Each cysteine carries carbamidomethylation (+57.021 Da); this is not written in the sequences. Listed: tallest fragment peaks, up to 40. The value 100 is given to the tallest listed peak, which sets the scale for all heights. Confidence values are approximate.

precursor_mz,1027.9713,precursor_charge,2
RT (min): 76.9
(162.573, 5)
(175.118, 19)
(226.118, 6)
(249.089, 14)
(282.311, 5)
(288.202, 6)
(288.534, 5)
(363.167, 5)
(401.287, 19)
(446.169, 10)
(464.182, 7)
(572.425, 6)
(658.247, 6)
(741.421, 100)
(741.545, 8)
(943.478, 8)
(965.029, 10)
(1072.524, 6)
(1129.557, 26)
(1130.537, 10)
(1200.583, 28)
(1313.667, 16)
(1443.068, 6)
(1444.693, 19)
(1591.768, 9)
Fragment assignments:
y1 +R 175.118
y2 +I 288.202
y3 +I 401.287
y6 +PQD 741.421
y8 +SD 943.478
y9 +E 1072.524
y10 +G 1129.557
y11 +A 1200.583
y12 +L 1313.667
y13 +M 1444.693
y14 +F 1591.768
b2 +M[+15.9949]T 249.089
b4 +NT 464.182
b4-H2O 446.169
internal-PQ 226.118
internal-NTF 363.167
Best candidate: M[+15.9949]TNTFMLAGESDPQDIIR
Reliability: 99%
Modified residues: oxidation on M1; Precursor mass error: -8.2 ppm; Taxon: Nitrospira moscoviensis; Precursor neutral mass: 2053.928 Da

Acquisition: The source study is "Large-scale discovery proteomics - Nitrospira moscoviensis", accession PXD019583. The material is from Nitrospira moscoviensis. Recorded for this sample: run type: fraction series; strain: M-1; genome: NZ_CP011801.1; material: cells; medium: NOB mineral salts medium with nitrite; setting: membrane bioreactor, steady state; extract: soluble protein fraction, high pH reversed-phase fractionated; fraction: high pH fraction 6. Cleavage enzyme: trypsin. Note that the instrument was Q Exactive.